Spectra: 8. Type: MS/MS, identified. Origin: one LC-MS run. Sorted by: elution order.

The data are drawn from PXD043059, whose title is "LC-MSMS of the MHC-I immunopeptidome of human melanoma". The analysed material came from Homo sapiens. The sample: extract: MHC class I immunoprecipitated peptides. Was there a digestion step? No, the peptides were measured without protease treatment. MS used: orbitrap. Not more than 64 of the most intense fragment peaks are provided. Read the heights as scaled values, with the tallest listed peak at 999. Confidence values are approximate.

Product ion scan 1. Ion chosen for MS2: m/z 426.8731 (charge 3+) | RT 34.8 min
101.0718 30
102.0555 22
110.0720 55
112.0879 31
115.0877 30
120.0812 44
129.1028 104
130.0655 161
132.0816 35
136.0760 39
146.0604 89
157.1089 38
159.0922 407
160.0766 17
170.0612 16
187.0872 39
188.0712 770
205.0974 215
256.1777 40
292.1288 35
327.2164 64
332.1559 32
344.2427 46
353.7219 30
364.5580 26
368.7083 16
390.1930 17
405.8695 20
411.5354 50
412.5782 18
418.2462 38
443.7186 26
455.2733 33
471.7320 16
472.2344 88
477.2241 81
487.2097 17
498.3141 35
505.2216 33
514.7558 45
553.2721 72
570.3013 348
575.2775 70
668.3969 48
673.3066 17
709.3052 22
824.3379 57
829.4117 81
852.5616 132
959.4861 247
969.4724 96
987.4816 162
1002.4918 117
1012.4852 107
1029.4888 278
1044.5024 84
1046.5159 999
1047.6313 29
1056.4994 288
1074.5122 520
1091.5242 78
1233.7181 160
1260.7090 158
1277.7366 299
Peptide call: RVAQDCRGTSW
Est. probability: 99%
Calculated monoisotopic mass: 1277.5935 Da; Explained intensity: 52%; Bonds covered: 9 of 10; From protein: Nephrocystin-4 (NPHP4, O75161); Protein's organism: Homo sapiens; Order not shown by the fragments: R1-V2
Peak labels:
101.0718 30 imm Q
102.0555 22 unknown
110.0720 55 unknown
112.0879 31 imm R-NH3
115.0877 30 unknown
120.0812 44 unknown
129.1028 104 unknown
130.0655 161 unknown
132.0816 35 unknown
136.0760 39 unknown
146.0604 89 unknown
157.1089 38 unknown
159.0922 407 imm W
160.0766 17 unknown
170.0612 16 unknown
187.0872 39 y1-H2O
188.0712 770 unknown
205.0974 215 y1
256.1777 40 b2
292.1288 35 y2
327.2164 64 b3
332.1559 32 unknown
344.2427 46 unknown
353.7219 30 unknown
364.5580 26 unknown
368.7083 16 unknown
390.1930 17 unknown
405.8695 20 unknown
411.5354 50 unknown
412.5782 18 unknown
418.2462 38 unknown
443.7186 26 b8++
455.2733 33 b4
471.7320 16 unknown
472.2344 88 unknown
477.2241 81 unknown
487.2097 17 unknown
498.3141 35 unknown
505.2216 33 unknown
514.7558 45 unknown
553.2721 72 b5-NH3
570.3013 348 b5
575.2775 70 unknown
668.3969 48 unknown
673.3066 17 b6
709.3052 22 y6
824.3379 57 y7
829.4117 81 b7
852.5616 132 unknown
959.4861 247 a9
969.4724 96 b9-H2O
987.4816 162 b9
1002.4918 117 unknown
1012.4852 107 unknown
1029.4888 278 unknown
1044.5024 84 unknown
1046.5159 999 a10
1047.6313 29 unknown
1056.4994 288 b10-H2O
1074.5122 520 b10
1091.5242 78 unknown
1233.7181 160 unknown
1260.7090 158 unknown
1277.7366 299 unknown

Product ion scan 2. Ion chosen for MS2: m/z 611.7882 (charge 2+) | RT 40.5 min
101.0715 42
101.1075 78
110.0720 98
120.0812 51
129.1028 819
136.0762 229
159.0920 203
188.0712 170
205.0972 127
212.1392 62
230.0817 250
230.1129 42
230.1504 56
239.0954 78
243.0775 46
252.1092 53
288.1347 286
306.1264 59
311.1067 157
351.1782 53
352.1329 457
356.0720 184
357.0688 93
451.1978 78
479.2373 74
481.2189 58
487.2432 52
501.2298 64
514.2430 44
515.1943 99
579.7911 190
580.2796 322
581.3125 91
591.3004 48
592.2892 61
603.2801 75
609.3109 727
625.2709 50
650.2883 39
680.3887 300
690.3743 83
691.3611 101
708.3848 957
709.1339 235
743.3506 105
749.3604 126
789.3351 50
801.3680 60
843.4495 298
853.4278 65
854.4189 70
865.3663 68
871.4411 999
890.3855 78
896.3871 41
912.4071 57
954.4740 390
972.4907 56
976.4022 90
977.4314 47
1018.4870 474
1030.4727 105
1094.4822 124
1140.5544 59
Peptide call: KTQGGHVYM(ox)W
Est. probability: 99%
Calculated monoisotopic mass: 1221.5601 Da; Explained intensity: 70%; Bonds covered: 7 of 9; Order not shown by the fragments: G4-H6
Peak labels:
101.0715 42 imm Q
101.1075 78 a1
110.0720 98 imm H
120.0812 51 unknown
129.1028 819 unknown
136.0762 229 imm Y
159.0920 203 imm W
188.0712 170 unknown
205.0972 127 y1
212.1392 62 b2-H2O
230.0817 250 unknown
230.1129 42 internal TQ
230.1504 56 b2
239.0954 78 unknown
243.0775 46 unknown
252.1092 53 internal GGH
288.1347 286 y2-CH4SO
306.1264 59 unknown
311.1067 157 internal YM(ox)
351.1782 53 internal GGHV
352.1329 457 y2
356.0720 184 unknown
357.0688 93 unknown
451.1978 78 y3-CH4SO
479.2373 74 unknown
481.2189 58 unknown
487.2432 52 unknown
501.2298 64 b9-NH3++
514.2430 44 unknown
515.1943 99 y3
579.7911 190 p-CH4SO++
580.2796 322 unknown
581.3125 91 a6
591.3004 48 b6-H2O
592.2892 61 b6-NH3
603.2801 75 p-NH3++
609.3109 727 b6
625.2709 50 unknown
650.2883 39 unknown
680.3887 300 a7
690.3743 83 b7-H2O
691.3611 101 b7-NH3
708.3848 957 b7
709.1339 235 unknown
743.3506 105 unknown
749.3604 126 unknown
789.3351 50 unknown
801.3680 60 y7-CH4SO
843.4495 298 a8
853.4278 65 b8-H2O
854.4189 70 b8-NH3
865.3663 68 y7
871.4411 999 b8
890.3855 78 unknown
896.3871 41 unknown
912.4071 57 unknown
954.4740 390 b9-CH4SO
972.4907 56 unknown
976.4022 90 y8-NH3
977.4314 47 unknown
1018.4870 474 b9
1030.4727 105 y9-CH4SO
1094.4822 124 y9
1140.5544 59 unknown

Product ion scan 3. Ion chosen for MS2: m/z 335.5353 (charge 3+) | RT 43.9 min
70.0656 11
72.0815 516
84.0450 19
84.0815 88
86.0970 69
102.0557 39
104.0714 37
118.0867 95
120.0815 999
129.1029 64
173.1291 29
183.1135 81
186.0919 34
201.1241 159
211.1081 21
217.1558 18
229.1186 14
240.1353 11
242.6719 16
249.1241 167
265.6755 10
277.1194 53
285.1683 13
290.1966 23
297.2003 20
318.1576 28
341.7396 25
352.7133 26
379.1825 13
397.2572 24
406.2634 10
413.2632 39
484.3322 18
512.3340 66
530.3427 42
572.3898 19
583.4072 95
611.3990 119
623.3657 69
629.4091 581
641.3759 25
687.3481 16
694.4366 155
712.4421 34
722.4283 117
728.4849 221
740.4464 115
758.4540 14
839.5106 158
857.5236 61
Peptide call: FEVGARKVV
Est. probability: 99%
Calculated monoisotopic mass: 1003.5815 Da; Explained intensity: 70%; Bonds covered: 7 of 8; From protein: GDP-L-fucose synthase (GFUS, Q13630); Protein's organism: Homo sapiens; Order not shown by the fragments: A5-R6
Peak labels:
70.0656 11 unknown
72.0815 516 imm V
84.0450 19 imm E-H2O
84.0815 88 imm K-NH3
86.0970 69 unknown
102.0557 39 imm E
104.0714 37 unknown
118.0867 95 y1
120.0815 999 imm F
129.1029 64 unknown
173.1291 29 y3++
183.1135 81 unknown
186.0919 34 unknown
201.1241 159 internal EV-CO
211.1081 21 internal EV-H2O
217.1558 18 y2
229.1186 14 internal EV
240.1353 11 unknown
242.6719 16 unknown
249.1241 167 a2
265.6755 10 unknown
277.1194 53 b2
285.1683 13 internal GAR
290.1966 23 unknown
297.2003 20 unknown
318.1576 28 unknown
341.7396 25 unknown
352.7133 26 unknown
379.1825 13 unknown
397.2572 24 unknown
406.2634 10 unknown
413.2632 39 internal GARK
484.3322 18 unknown
512.3340 66 unknown
530.3427 42 unknown
572.3898 19 y5
583.4072 95 unknown
611.3990 119 unknown
623.3657 69 unknown
629.4091 581 y6
641.3759 25 unknown
687.3481 16 unknown
694.4366 155 unknown
712.4421 34 unknown
722.4283 117 unknown
728.4849 221 y7
740.4464 115 unknown
758.4540 14 unknown
839.5106 158 y8-H2O
857.5236 61 y8

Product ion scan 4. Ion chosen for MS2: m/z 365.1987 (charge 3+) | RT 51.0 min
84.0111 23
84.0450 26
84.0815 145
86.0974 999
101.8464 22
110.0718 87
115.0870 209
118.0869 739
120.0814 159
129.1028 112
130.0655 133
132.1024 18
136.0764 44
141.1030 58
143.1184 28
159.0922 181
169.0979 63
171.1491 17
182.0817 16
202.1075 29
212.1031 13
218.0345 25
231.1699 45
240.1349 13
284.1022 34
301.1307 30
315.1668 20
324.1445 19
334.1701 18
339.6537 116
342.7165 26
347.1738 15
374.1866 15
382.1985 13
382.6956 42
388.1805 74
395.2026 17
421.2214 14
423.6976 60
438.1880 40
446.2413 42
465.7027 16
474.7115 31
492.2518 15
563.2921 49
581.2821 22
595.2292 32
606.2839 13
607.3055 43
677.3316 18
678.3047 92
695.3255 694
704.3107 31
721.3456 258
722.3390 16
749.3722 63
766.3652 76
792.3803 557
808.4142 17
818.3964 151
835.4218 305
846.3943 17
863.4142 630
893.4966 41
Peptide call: KEHWNPAIV
Est. probability: 99%
Calculated monoisotopic mass: 1092.5716 Da; Explained intensity: 72%; Bonds covered: 6 of 8; From protein: Serine/threonine-protein phosphatase 2A 56 kDa regulatory subunit epsilon isoform (PPP2R5E, Q16537); Protein's organism: Homo sapiens; Order not shown by the fragments: K1-H3
Peak labels:
84.0111 23 unknown
84.0450 26 imm E-H2O
84.0815 145 imm K-NH3
86.0974 999 imm L/I
101.8464 22 unknown
110.0718 87 imm H
115.0870 209 unknown
118.0869 739 y1
120.0814 159 unknown
129.1028 112 unknown
130.0655 133 unknown
132.1024 18 unknown
136.0764 44 unknown
141.1030 58 internal PA-CO
143.1184 28 unknown
159.0922 181 imm W
169.0979 63 internal PA
171.1491 17 unknown
182.0817 16 unknown
202.1075 29 unknown
212.1031 13 internal NP
218.0345 25 unknown
231.1699 45 y2
240.1349 13 b2-H2O
284.1022 34 unknown
301.1307 30 internal WN
315.1668 20 unknown
324.1445 19 internal HW
334.1701 18 unknown
339.6537 116 b5-NH3++
342.7165 26 unknown
347.1738 15 unknown
374.1866 15 unknown
382.1985 13 unknown
382.6956 42 unknown
388.1805 74 b6-NH3++
395.2026 17 b3
421.2214 14 unknown
423.6976 60 b7-NH3++
438.1880 40 internal HWN
446.2413 42 unknown
465.7027 16 unknown
474.7115 31 unknown
492.2518 15 unknown
563.2921 49 unknown
581.2821 22 b4
595.2292 32 unknown
606.2839 13 unknown
607.3055 43 unknown
677.3316 18 unknown
678.3047 92 b5-NH3
695.3255 694 b5
704.3107 31 unknown
721.3456 258 unknown
722.3390 16 unknown
749.3722 63 unknown
766.3652 76 unknown
792.3803 557 b6
808.4142 17 unknown
818.3964 151 unknown
835.4218 305 a7
846.3943 17 b7-NH3
863.4142 630 b7
893.4966 41 unknown

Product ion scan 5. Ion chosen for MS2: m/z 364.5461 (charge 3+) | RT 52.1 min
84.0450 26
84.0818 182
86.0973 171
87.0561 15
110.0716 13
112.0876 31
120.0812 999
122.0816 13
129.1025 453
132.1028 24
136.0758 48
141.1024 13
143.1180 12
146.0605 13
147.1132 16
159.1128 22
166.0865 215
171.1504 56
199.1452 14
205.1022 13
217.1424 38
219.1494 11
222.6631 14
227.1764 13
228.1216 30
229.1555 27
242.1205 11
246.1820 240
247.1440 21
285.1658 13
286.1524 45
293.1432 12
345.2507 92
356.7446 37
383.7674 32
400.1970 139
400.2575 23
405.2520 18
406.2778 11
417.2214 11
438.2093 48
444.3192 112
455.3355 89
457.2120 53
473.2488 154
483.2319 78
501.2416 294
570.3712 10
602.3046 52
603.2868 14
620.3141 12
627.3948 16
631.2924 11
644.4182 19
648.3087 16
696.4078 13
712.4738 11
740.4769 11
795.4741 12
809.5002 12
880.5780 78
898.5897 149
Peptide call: RENTFVVKV
Est. probability: 99%
Calculated monoisotopic mass: 1090.6135 Da; Explained intensity: 58%; Bonds covered: 6 of 8; From protein: SH2B adapter protein 1 (SH2B1, Q9NRF2); Protein's organism: Homo sapiens; Order not shown by the fragments: R1-E2, K8-V9
Peak labels:
84.0450 26 imm E-H2O
84.0818 182 imm K-NH3
86.0973 171 unknown
87.0561 15 imm N
110.0716 13 unknown
112.0876 31 imm R-NH3
120.0812 999 imm F
122.0816 13 unknown
129.1025 453 unknown
132.1028 24 unknown
136.0758 48 unknown
141.1024 13 unknown
143.1180 12 unknown
146.0605 13 unknown
147.1132 16 unknown
159.1128 22 unknown
166.0865 215 unknown
171.1504 56 internal VV-CO
199.1452 14 internal VV
205.1022 13 unknown
217.1424 38 unknown
219.1494 11 internal FV-CO
222.6631 14 y4++
227.1764 13 unknown
228.1216 30 unknown
229.1555 27 y2-NH3
242.1205 11 b4-H2O++
246.1820 240 y2
247.1440 21 internal FV
285.1658 13 unknown
286.1524 45 b2
293.1432 12 unknown
345.2507 92 y3
356.7446 37 unknown
383.7674 32 unknown
400.1970 139 b3
400.2575 23 unknown
405.2520 18 unknown
406.2778 11 unknown
417.2214 11 unknown
438.2093 48 unknown
444.3192 112 y4
455.3355 89 unknown
457.2120 53 unknown
473.2488 154 a4
483.2319 78 b4-H2O
501.2416 294 b4
570.3712 10 unknown
602.3046 52 unknown
603.2868 14 unknown
620.3141 12 a5
627.3948 16 unknown
631.2924 11 unknown
644.4182 19 unknown
648.3087 16 b5
696.4078 13 unknown
712.4738 11 unknown
740.4769 11 unknown
795.4741 12 unknown
809.5002 12 unknown
880.5780 78 unknown
898.5897 149 unknown

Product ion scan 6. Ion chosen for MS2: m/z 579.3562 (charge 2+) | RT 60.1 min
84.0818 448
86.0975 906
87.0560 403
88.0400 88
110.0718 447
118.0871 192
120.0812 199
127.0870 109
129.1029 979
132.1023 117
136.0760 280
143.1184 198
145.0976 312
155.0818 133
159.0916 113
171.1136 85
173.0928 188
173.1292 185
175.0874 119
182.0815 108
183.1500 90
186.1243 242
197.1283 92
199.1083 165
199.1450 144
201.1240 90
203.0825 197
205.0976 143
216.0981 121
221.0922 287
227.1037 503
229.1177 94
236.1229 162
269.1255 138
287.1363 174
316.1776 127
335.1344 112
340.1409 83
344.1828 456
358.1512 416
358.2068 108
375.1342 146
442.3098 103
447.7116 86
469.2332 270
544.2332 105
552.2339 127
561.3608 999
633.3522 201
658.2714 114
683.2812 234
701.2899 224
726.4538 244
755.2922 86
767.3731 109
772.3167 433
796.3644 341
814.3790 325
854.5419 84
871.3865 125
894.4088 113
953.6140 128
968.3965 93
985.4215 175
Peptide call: KVINTGIKVW
Est. probability: 90%
Calculated monoisotopic mass: 1156.6968 Da; Explained intensity: 17%; Bonds covered: 3 of 9; From protein: RNA cytosine C(5)-methyltransferase NSUN2 (NSUN2, Q08J23); Protein's organism: Homo sapiens; Order not shown by the fragments: K1-I7
Peak labels:
84.0818 448 imm K-NH3
86.0975 906 imm L/I
87.0560 403 imm N
88.0400 88 unknown
110.0718 447 unknown
118.0871 192 unknown
120.0812 199 unknown
127.0870 109 unknown
129.1029 979 unknown
132.1023 117 unknown
136.0760 280 unknown
143.1184 198 unknown
145.0976 312 unknown
155.0818 133 unknown
159.0916 113 imm W
171.1136 85 unknown
173.0928 188 unknown
173.1292 185 unknown
175.0874 119 unknown
182.0815 108 unknown
183.1500 90 unknown
186.1243 242 unknown
197.1283 92 unknown
199.1083 165 unknown
199.1450 144 unknown
201.1240 90 unknown
203.0825 197 unknown
205.0976 143 y1
216.0981 121 unknown
221.0922 287 unknown
227.1037 503 unknown
229.1177 94 unknown
236.1229 162 unknown
269.1255 138 unknown
287.1363 174 unknown
316.1776 127 unknown
335.1344 112 unknown
340.1409 83 unknown
344.1828 456 unknown
358.1512 416 unknown
358.2068 108 unknown
375.1342 146 unknown
442.3098 103 unknown
447.7116 86 unknown
469.2332 270 unknown
544.2332 105 unknown
552.2339 127 unknown
561.3608 999 unknown
633.3522 201 unknown
658.2714 114 unknown
683.2812 234 unknown
701.2899 224 unknown
726.4538 244 b7
755.2922 86 unknown
767.3731 109 unknown
772.3167 433 unknown
796.3644 341 unknown
814.3790 325 unknown
854.5419 84 b8
871.3865 125 unknown
894.4088 113 unknown
953.6140 128 b9
968.3965 93 unknown
985.4215 175 unknown

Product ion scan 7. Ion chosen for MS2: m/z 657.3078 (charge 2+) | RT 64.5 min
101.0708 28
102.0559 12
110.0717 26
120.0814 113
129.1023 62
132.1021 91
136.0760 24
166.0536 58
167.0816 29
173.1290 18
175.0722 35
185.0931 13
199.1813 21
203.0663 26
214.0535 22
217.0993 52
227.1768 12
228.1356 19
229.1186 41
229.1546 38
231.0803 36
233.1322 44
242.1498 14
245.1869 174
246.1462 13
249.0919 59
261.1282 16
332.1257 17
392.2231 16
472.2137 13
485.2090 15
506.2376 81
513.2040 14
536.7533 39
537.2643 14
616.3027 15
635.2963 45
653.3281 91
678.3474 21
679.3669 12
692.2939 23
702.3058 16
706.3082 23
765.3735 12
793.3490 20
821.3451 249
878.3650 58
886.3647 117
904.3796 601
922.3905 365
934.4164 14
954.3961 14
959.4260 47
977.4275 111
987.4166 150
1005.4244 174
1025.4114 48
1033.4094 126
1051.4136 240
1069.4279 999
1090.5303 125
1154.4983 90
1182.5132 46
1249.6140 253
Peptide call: DSFREGETM(ox)IL
Est. probability: 99%
Calculated monoisotopic mass: 1312.5969 Da; Explained intensity: 64%; Bonds covered: 6 of 10; From protein: U4/U6.U5 tri-snRNP-associated protein 1 (SART1, O43290); Protein's organism: Homo sapiens; Order not shown by the fragments: D1-S2, F3-R4, E5-E7
Peak labels:
101.0708 28 unknown
102.0559 12 imm E
110.0717 26 unknown
120.0814 113 imm F
129.1023 62 unknown
132.1021 91 y1
136.0760 24 unknown
166.0536 58 unknown
167.0816 29 unknown
173.1290 18 unknown
175.0722 35 a2
185.0931 13 unknown
199.1813 21 unknown
203.0663 26 b2
214.0535 22 unknown
217.0993 52 unknown
227.1768 12 y2-H2O
228.1356 19 unknown
229.1186 41 unknown
229.1546 38 unknown
231.0803 36 internal TM(ox)-H2O
233.1322 44 internal M(ox)I-CO
242.1498 14 unknown
245.1869 174 y2
246.1462 13 unknown
249.0919 59 internal TM(ox)
261.1282 16 internal M(ox)I
332.1257 17 b3-H2O
392.2231 16 y3
472.2137 13 internal REGE
485.2090 15 unknown
506.2376 81 b4
513.2040 14 unknown
536.7533 39 unknown
537.2643 14 unknown
616.3027 15 unknown
635.2963 45 unknown
653.3281 91 unknown
678.3474 21 unknown
679.3669 12 unknown
692.2939 23 unknown
702.3058 16 unknown
706.3082 23 unknown
765.3735 12 unknown
793.3490 20 a7
821.3451 249 b7
878.3650 58 unknown
886.3647 117 unknown
904.3796 601 b8-H2O
922.3905 365 b8
934.4164 14 unknown
954.3961 14 unknown
959.4260 47 unknown
977.4275 111 unknown
987.4166 150 unknown
1005.4244 174 b9-CH4SO
1025.4114 48 unknown
1033.4094 126 unknown
1051.4136 240 b9-H2O
1069.4279 999 b9
1090.5303 125 unknown
1154.4983 90 unknown
1182.5132 46 b10
1249.6140 253 unknown

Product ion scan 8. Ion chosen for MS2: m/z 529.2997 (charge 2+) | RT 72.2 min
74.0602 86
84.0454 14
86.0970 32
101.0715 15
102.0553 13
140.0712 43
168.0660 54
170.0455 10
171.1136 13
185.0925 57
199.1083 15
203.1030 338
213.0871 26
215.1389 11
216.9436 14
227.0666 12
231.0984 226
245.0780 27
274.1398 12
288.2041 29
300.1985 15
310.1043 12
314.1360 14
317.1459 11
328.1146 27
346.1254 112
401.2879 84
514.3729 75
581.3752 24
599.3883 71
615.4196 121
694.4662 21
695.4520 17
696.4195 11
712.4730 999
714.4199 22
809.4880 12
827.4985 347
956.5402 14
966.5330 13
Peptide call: TEDPTILRI
Est. probability: 99%
Calculated monoisotopic mass: 1056.5815 Da; Explained intensity: 88%; Bonds covered: 7 of 8; From protein: Plexin-A1 (PLXNA1, Q9UIW2); Protein's organism: Homo sapiens; Order not shown by the fragments: R8-I9
Peak labels:
74.0602 86 a1
84.0454 14 imm E-H2O
86.0970 32 imm L/I
101.0715 15 unknown
102.0553 13 imm E
140.0712 43 unknown
168.0660 54 unknown
170.0455 10 unknown
171.1136 13 internal PT-CO
185.0925 57 unknown
199.1083 15 internal PT
203.1030 338 a2
213.0871 26 b2-H2O
215.1389 11 internal TI
216.9436 14 unknown
227.0666 12 internal ED-H2O
231.0984 226 b2
245.0780 27 internal ED
274.1398 12 unknown
288.2041 29 y2
300.1985 15 unknown
310.1043 12 unknown
314.1360 14 internal DPT
317.1459 11 unknown
328.1146 27 b3-H2O
346.1254 112 b3
401.2879 84 y3
514.3729 75 y4
581.3752 24 internal PTILR
599.3883 71 unknown
615.4196 121 y5
694.4662 21 y6-H2O
695.4520 17 y6-NH3
696.4195 11 unknown
712.4730 999 y6
714.4199 22 unknown
809.4880 12 y7-H2O
827.4985 347 y7
956.5402 14 y8
966.5330 13 unknown